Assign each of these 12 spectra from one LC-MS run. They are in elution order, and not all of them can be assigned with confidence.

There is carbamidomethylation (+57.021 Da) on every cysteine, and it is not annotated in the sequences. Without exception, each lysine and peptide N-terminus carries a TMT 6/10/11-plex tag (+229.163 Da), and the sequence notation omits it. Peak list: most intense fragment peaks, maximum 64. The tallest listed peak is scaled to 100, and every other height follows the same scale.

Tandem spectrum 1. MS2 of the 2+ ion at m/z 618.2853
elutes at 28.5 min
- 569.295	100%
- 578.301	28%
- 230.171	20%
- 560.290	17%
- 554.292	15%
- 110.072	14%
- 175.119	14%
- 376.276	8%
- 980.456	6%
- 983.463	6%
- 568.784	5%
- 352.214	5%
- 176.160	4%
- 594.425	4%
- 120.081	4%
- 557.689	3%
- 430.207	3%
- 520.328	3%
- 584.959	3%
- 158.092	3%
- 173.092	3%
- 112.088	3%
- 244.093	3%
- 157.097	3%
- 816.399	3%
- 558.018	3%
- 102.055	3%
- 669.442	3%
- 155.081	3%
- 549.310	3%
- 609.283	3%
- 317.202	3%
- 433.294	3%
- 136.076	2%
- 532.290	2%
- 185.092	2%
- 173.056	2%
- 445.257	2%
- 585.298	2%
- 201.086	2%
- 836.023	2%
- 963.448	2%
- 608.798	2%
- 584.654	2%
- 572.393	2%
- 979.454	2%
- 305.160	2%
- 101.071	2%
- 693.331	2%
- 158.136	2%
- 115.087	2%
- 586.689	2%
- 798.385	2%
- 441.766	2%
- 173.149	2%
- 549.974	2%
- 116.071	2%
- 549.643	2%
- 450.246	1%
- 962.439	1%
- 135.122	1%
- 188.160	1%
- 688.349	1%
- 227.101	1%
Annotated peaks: 175.119 y1 +R, 450.246 y3 +QF, 317.202 b1 +S, 445.257 b2 +Q, 532.290 b3 +S, 158.092 y1-17, 305.160 y2-17, 693.331 y6-98, 688.349 b5-98, 816.399 b6-98, 569.295 parent-98^2, 609.283 parent-18^2, 101.071 Imm-Q, 112.088 Imm-R-17, 120.081 Imm-F, 230.171 whole tag
Assignment: SQSSS(+79.97)QFR (prob. 0.55); SQSS(+79.97)SQFR (prob. 0.40)
Source protein: Serine/threonine-protein phosphatase 2A 56 kDa regulatory subunit epsilon isoform (Ppp2r5e, Q61151)
Observed mass: 1234.556 Da

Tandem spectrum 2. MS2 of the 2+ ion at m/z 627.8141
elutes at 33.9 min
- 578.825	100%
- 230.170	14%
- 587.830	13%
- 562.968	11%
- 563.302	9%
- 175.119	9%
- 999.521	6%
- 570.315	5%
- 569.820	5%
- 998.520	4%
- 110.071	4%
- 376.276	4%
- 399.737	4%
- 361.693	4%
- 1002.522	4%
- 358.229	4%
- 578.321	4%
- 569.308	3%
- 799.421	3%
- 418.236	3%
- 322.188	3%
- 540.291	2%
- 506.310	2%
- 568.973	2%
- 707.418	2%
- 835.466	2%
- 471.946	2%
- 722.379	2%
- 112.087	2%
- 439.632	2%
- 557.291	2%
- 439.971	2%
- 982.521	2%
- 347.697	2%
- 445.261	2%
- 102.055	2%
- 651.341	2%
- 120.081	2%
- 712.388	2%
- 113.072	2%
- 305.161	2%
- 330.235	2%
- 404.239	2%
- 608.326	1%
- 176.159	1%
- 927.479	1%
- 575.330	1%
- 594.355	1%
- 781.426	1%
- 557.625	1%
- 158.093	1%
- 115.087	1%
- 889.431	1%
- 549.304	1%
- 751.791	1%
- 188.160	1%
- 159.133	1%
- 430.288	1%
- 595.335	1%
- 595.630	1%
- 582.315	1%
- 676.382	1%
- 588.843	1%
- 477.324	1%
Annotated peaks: 175.119 y1 +R, 322.188 y2 +F, 506.310 y4 +AL, 358.229 b1 +Q, 445.261 b2 +S, 582.315 b3 +H, 158.093 y1-17, 305.161 y2-17, 575.330 y5-98, 712.388 y6-98, 799.421 y7-98, 651.341 b4-98, 722.379 b5-98, 361.693 b5-98^2, 835.466 b6-98, 418.236 b6-98^2, 330.235 a1, 578.825 parent-98^2, 110.071 Imm-H, 112.087 Imm-R-17, 120.081 Imm-F, 230.170 whole tag
Assignment: QSHS(+79.97)ALFR (prob. 0.99)
Elemental formula: C49[13C]4H85N15[15N]O17P
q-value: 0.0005
Source protein: H(+)/Cl(-) exchange transporter 7 (Clcn7, O70496)
Observed mass: 1253.614 Da

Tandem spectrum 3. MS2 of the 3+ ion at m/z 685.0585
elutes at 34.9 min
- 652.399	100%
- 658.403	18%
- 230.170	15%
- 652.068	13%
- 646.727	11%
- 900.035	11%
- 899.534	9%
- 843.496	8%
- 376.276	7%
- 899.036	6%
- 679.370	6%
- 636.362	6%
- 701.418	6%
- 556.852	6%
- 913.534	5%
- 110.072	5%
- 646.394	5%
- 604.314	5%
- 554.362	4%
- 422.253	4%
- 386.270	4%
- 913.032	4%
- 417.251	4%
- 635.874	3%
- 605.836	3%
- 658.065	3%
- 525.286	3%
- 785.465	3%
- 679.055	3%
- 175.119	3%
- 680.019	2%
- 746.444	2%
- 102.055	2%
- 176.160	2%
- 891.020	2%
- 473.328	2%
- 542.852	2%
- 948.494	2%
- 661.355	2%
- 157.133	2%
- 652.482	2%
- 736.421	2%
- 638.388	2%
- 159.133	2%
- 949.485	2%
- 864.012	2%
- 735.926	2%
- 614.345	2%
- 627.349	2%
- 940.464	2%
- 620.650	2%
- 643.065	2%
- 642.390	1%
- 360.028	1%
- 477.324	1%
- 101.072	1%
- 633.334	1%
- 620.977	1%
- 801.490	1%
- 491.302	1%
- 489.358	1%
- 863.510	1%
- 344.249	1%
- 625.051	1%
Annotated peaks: 376.276 y1 +K, 489.358 y2 +L, 746.444 y4 +PC, 843.496 y5 +P, 422.253 y5^2, 701.418 y9^2, 386.270 b1 +R, 605.836 b7^2, 735.926 y10-98^2, 785.465 y11-98^2, 554.362 b3-98, 556.852 b7-98^2, 652.399 parent-98^3, 679.055 parent-18^3, 230.170 whole tag, 736.421 y10-98^2 isotope
Assignment: RVS(+79.97)GSGKPPCLK (prob. 0.90); RVSGS(+79.97)GKPPCLK (prob. 0.10)
Elemental formula: C78[13C]12H157N21[15N]3O25PS
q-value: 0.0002
Source protein: Mitochondrial tumor suppressor 1 (Mtus1, F6Q593)
Observed mass: 2052.154 Da

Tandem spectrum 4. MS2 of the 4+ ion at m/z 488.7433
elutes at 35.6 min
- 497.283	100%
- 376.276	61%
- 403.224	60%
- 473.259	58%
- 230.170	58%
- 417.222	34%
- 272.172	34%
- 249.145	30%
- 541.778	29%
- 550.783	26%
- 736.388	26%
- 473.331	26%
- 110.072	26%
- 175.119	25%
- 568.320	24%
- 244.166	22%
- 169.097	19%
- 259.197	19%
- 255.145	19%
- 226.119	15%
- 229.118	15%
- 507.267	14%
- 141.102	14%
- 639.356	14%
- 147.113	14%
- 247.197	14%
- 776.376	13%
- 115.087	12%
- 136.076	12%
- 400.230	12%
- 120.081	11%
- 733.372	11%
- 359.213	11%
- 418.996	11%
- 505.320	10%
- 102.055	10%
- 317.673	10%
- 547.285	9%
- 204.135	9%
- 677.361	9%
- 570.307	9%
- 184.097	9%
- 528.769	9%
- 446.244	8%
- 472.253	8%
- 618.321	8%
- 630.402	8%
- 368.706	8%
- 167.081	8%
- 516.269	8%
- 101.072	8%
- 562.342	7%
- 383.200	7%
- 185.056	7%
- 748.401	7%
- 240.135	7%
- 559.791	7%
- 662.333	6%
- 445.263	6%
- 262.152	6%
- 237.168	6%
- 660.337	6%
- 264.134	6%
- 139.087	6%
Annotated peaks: 175.119 y1 +R, 272.172 y2 +P, 400.230 y3 +Q, 497.283 y4 +P, 249.145 y4^2, 568.320 y5 +A, 639.356 y6 +A, 368.706 y7^2 +P, 359.213 b1 +E, 473.259 b2 +N, 570.307 b3 +P, 255.145 y2-17, 383.200 y3-17, 403.224 y8-18^2, 736.388 b5-98, 445.263 a2, 141.102 internal PA-28, 169.097 internal PA, 226.119 internal PQ, 240.135 internal PAA, 101.072 Imm-Q, 102.055 Imm-E, 230.170 whole tag
Assignment: ENPPS(+79.97)PPTSPAAPQPR (prob. 0.85); ENPPSPPTS(+79.97)PAAPQPR (prob. 0.10)
Elemental formula: C79[13C]4H132N22[15N]O29P
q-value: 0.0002
Source protein: Swi5-dependent recombination DNA repair protein 1 homolog (Sfr1, Q8BP27)
Observed mass: 1950.944 Da

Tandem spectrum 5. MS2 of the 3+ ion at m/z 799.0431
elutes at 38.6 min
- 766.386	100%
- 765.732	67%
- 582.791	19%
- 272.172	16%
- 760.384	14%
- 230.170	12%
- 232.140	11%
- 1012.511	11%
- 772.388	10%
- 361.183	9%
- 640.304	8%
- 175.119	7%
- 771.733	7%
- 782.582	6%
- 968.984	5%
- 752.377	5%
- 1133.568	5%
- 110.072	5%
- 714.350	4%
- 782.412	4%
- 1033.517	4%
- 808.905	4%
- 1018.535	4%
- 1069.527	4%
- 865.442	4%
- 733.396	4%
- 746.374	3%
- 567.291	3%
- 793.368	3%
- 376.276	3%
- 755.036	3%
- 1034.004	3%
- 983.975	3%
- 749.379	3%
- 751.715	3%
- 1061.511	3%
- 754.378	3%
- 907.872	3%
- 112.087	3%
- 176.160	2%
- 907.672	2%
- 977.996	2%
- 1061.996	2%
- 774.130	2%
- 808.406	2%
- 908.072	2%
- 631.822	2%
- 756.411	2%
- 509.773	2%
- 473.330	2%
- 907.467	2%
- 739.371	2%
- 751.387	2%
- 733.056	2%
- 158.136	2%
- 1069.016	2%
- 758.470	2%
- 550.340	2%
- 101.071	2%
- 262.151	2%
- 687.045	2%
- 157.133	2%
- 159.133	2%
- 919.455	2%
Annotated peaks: 175.119 y1 +R, 232.140 y2 +G, 361.183 y3 +E, 582.791 y10^2, 640.304 y11^2 +D, 1018.535 b5-98, 509.773 b5-98^2, 1133.568 b6-98, 567.291 b6-98^2, 968.984 b13-98^2, 766.386 parent-98^3, 793.368 parent-17^3, 112.087 Imm-R-17, 230.170 whole tag
Assignment: S(+79.97)KSCDDGLNTFRDEGR (prob. 0.50); SKS(+79.97)CDDGLNTFRDEGR (prob. 0.35)
Source protein: Rho GTPase-activating protein 23 (Arhgap23, Q69ZH9)
Observed mass: 2394.107 Da

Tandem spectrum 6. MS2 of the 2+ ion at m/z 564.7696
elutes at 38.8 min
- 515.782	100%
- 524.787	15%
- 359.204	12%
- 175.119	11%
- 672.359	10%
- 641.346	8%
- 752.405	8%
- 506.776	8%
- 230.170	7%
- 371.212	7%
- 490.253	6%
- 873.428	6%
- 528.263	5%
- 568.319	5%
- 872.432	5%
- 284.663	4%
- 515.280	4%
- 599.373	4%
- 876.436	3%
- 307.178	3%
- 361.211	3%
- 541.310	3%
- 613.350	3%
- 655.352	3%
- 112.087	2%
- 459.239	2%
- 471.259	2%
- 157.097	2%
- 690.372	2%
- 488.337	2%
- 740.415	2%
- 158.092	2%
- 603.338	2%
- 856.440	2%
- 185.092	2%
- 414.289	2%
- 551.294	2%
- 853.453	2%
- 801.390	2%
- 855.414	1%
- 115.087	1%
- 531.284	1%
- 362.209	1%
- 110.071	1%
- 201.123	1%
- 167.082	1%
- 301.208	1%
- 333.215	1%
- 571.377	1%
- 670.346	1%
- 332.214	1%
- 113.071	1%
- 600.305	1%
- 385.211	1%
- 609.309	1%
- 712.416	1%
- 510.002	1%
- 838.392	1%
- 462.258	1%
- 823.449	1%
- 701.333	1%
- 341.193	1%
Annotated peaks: 175.119 y1 +R, 359.204 y3 +PS, 361.211 b1 +M, 490.253 b2 +E, 603.338 b3 +L, 158.092 y1-17, 341.193 y3-18, 541.310 y5-98, 670.346 y6-98, 672.359 b4-98, 856.440 b6-98, 333.215 a1, 462.258 a2, 515.782 parent-98^2, 157.097 internal PS-28, 167.082 internal PS-18, 185.092 internal PS, 112.087 Imm-R-17, 230.170 whole tag
Assignment: MELS(+79.97)PSR (prob. 0.98)
Elemental formula: C41[13C]4H79N11[15N]O17PS
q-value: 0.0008
Source protein: Palmdelphin (Palmd, Q9JHU2)
Observed mass: 1127.525 Da

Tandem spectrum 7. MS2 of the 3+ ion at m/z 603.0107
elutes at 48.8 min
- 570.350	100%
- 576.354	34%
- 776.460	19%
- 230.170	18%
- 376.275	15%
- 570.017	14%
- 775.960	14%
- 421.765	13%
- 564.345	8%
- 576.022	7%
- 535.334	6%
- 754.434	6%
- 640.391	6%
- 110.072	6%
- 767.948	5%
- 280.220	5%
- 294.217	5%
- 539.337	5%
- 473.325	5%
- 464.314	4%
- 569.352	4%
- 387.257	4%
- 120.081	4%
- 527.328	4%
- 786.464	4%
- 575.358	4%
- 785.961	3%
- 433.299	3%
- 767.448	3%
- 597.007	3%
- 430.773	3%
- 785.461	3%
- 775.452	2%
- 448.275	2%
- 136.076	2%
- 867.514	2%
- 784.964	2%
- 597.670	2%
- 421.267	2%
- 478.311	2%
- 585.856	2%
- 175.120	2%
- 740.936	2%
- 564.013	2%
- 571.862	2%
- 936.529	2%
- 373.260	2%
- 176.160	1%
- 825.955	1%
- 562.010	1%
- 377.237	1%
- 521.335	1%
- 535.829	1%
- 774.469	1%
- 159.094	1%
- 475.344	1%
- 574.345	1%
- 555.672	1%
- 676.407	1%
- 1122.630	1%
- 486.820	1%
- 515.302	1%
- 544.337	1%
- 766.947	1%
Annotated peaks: 376.275 y1 +K, 539.337 y2 +Y, 640.391 y3 +T, 754.434 y4 +N, 867.514 y5 +L, 294.217 b1^2 +K, 387.257 b2^2 +W, 936.529 y6-98, 1122.630 y7-98, 421.765 b3-98^2, 478.311 b4-98^2, 535.334 b5-98^2, 585.856 b6-98^2, 570.350 parent-98^3, 597.007 parent-18^3, 136.076 Imm-Y, 159.094 Imm-W, 230.170 whole tag
Assignment: KWS(+79.97)LNTYK (prob. 0.99)
Elemental formula: C73[13C]12H135N15[15N]3O22P
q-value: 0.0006
Observed mass: 1806.010 Da

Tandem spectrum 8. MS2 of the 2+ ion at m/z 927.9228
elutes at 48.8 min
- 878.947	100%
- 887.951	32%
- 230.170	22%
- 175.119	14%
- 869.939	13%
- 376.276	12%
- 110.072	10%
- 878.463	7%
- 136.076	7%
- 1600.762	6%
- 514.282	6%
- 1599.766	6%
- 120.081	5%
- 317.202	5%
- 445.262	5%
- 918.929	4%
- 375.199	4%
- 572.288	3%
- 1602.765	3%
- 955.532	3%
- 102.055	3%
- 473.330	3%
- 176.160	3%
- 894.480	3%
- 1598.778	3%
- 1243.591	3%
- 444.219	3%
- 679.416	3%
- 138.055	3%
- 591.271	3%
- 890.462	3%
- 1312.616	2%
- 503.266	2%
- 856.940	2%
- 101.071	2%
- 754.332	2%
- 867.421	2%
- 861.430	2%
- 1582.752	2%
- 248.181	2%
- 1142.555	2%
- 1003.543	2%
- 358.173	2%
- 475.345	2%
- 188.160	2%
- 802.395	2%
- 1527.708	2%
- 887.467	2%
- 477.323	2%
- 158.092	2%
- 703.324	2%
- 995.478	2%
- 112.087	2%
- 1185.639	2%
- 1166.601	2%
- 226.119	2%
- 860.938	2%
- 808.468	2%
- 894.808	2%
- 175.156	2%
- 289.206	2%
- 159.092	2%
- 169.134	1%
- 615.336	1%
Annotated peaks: 175.119 y1 +R, 375.199 y3 +AE, 591.271 y5 +SE, 754.332 y6 +Y, 867.421 y7 +L, 995.478 y8 +Q, 1142.555 y9 +F, 1243.591 y10 +T, 317.202 b1 +S, 445.262 b2 +Q, 158.092 y1-17, 358.173 y3-17, 1312.616 y11-98, 514.282 b3-98, 615.336 b4-98, 890.462 b6-98, 1003.543 b7-98, 1166.601 b8-98, 1582.752 b12-98, 289.206 a1, 878.947 parent-98^2, 918.929 parent-18^2, 101.071 Imm-Q, 102.055 Imm-E, 112.087 Imm-R-17, 120.081 Imm-F, 136.076 Imm-Y, 230.170 whole tag
Assignment: SQS(+79.97)TFQLYSEAER (prob. 0.90)
Elemental formula: C74[13C]4H121N19[15N]O30P
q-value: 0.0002
Source protein: Protein Shroom3 (Shroom3, Q9QXN0)
Observed mass: 1853.831 Da

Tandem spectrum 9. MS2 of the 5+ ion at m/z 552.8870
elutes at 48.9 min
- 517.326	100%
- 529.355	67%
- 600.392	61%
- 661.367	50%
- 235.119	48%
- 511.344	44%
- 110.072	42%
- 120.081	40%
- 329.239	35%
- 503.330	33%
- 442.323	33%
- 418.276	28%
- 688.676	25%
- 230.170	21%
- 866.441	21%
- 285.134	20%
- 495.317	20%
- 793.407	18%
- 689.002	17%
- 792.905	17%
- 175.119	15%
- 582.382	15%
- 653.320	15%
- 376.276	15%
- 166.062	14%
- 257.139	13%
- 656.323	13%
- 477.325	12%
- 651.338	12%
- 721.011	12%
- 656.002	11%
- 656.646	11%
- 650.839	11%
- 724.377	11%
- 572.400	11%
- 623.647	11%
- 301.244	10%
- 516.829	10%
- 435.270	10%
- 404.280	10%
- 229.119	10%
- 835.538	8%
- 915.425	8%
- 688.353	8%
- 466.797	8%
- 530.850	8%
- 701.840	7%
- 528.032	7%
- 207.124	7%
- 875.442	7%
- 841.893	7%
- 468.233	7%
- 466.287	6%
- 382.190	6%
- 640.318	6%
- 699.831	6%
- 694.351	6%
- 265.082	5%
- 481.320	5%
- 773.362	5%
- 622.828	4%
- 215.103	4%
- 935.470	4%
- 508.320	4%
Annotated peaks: 175.119 y1 +R, 435.270 y3 +FL, 661.367 y5 +PE, 699.831 y11^2, 773.362 y12^2 +F, 841.893 y13^2 +H, 915.425 y14^2 +F, 721.011 y17^3 +PPH, 329.239 b1 +V, 442.323 b2 +L, 529.355 b3 +S, 600.392 b4 +A, 466.287 b7^2 +PPH, 650.839 y11-98^2, 724.377 y12-98^2, 792.905 y13-98^2, 866.441 y14-98^2, 511.344 b3-18, 582.382 b4-18, 301.244 a1, 572.400 a4, 207.124 internal PH-28, 235.119 internal PH, 257.139 internal HF-28, 285.134 internal HF, 382.190 internal PHF, 110.072 Imm-H, 120.081 Imm-F, 230.170 whole tag, 651.338 y11-98^2 isotope, 793.407 y13-98^2 isotope
Assignment: VLSAPPHFHFGQTNRT(+79.97)PEFLR (prob. 0.80); VLSAPPHFHFGQT(+79.97)NRTPEFLR (prob. 0.15)
Source protein: Elongation factor 1-gamma (Eef1g, Q9D8N0)
Observed mass: 2759.399 Da

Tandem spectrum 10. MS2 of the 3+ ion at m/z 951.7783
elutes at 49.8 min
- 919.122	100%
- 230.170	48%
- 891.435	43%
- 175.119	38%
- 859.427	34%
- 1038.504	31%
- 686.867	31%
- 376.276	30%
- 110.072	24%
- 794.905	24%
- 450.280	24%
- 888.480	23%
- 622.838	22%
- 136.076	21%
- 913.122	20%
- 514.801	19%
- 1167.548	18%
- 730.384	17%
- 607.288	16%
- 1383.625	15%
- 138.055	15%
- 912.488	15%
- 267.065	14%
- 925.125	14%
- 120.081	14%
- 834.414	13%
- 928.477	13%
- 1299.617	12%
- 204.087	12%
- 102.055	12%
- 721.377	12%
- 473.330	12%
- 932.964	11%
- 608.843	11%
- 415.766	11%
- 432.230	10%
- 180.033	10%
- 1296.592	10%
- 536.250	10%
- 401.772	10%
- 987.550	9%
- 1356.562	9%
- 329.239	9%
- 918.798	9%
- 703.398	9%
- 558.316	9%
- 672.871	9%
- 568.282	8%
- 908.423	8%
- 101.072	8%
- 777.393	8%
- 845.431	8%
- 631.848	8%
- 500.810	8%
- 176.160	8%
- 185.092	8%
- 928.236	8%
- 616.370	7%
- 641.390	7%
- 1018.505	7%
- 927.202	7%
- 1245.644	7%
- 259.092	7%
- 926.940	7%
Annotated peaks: 175.119 y1 +R, 536.250 y4 +TME, 607.288 y5 +A, 777.393 y7 +GI, 834.414 y8 +G, 891.435 y9 +G, 1038.504 y10 +F, 1167.548 y11 +E, 1296.592 y12 +E, 1383.625 y13 +S, 415.766 b3^2 +KGW, 908.423 b11^2, 450.280 b4-98^2, 514.801 b5-98^2, 558.316 b6-98^2, 622.838 b7-98^2, 686.867 b8-98^2, 730.384 b9-98^2, 794.905 b10-98^2, 859.427 b11-98^2, 932.964 b12-98^2, 919.122 parent-98^3, 259.092 internal EE, 101.072 Imm-Q, 102.055 Imm-E, 120.081 Imm-F, 230.170 whole tag
Assignment: KGWS(+79.97)ESEQSEEFGGGIATMER (prob. 0.98)
Elemental formula: C113[13C]8H188N29[15N]2O44PS
Source protein: LIM domain and actin-binding protein 1 (Lima1, Q9ERG0)
Observed mass: 2852.313 Da

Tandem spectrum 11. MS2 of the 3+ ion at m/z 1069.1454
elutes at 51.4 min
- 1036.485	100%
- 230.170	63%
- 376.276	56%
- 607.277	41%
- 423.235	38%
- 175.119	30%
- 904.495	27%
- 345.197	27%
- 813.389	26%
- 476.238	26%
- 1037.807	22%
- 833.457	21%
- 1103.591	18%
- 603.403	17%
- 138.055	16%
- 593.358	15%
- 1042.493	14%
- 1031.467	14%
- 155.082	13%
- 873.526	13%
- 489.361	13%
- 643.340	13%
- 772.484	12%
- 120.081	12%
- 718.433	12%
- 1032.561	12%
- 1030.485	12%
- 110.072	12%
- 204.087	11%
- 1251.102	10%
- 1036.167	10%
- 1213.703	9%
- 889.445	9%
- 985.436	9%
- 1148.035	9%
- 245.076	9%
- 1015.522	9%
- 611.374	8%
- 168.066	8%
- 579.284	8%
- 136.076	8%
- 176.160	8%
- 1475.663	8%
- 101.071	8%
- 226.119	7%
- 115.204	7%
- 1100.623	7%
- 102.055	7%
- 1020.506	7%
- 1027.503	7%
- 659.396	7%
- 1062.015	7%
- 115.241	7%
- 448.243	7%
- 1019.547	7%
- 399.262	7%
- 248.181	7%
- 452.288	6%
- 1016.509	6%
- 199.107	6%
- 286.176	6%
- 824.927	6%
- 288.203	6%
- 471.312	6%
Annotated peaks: 175.119 y1 +R, 423.235 y3 +FT, 813.389 y6 +FQD, 985.436 y8 +GD, 345.197 b1 +D, 476.238 b2 +M, 607.277 b3 +M, 824.927 b10^2, 889.445 b11^2 +E, 1027.503 b13^2 +FE, 1251.102 y19-98^2, 1062.015 b14-98^2, 1148.035 b16-98^2, 448.243 a2, 579.284 a3, 1036.485 parent-98^3, 101.071 Imm-Q, 102.055 Imm-E, 120.081 Imm-F, 230.170 whole tag
Assignment: DMMPQTTEQKEFES(+79.97)GDFQDFTR (prob. 0.90)
Elemental formula: C129[13C]8H208N31[15N]2O49PS2
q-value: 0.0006
Source protein: Synergin gamma (Synrg, Q5SV85)
Observed mass: 3204.414 Da

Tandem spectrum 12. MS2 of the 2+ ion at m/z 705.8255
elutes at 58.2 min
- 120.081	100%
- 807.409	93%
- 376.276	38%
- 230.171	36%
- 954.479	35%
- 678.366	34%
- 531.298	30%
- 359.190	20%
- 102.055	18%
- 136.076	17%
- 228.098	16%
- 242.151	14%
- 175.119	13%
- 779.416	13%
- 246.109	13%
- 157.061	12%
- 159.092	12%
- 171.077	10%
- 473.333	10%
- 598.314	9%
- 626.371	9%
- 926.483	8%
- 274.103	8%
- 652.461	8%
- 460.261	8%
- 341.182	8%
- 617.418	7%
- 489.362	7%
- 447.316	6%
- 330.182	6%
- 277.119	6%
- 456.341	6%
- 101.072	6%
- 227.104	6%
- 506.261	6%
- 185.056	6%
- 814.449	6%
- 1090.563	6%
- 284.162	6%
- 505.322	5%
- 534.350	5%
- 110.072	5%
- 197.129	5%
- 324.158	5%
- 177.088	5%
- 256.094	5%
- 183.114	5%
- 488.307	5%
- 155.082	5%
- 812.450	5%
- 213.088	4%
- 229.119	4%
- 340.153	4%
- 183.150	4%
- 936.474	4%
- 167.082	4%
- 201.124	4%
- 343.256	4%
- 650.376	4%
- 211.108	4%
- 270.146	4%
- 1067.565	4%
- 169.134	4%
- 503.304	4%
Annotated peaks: 177.088 y2 +SA, 460.261 b2 +ET, 531.298 b3 +A, 678.366 b4 +F, 807.409 b5 +E, 954.479 b6 +F, 1067.565 b7 +L, 246.109 y3-98, 359.190 y4-98, 506.261 y5-98, 936.474 b6-18, 503.304 a3, 650.376 a4, 779.416 a5, 926.483 a6, 277.119 internal FE, 102.055 Imm-E, 120.081 Imm-F, 230.171 whole tag
Assignment: ETAFEFLS(+79.97)SA (prob. 0.90); ETAFEFLSS(+79.97)A (prob. 0.10)
Elemental formula: C58[13C]4H93N11[15N]O23P
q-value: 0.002
Source protein: Malate dehydrogenase, cytoplasmic (Mdh1, P14152)
Observed mass: 1409.636 Da

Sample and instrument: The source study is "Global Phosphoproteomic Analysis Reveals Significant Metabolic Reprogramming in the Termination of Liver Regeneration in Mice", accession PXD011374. Source organism: Mus musculus. Liver lysed in 8 M urea, reduced, alkylated and trypsin-digested. Peptides TMT-labelled and pooled, fractionated by high-pH reverse-phase HPLC into 12 fractions, IMAC phosphopeptide enrichment, then LC-MS/MS on a Q Exactive Plus. The sample: material: liver; extract: phosphopeptides (IMAC enrichment). Digestion was done with trypsin. MS2 spectra: HCD, acquired on Q Exactive Plus.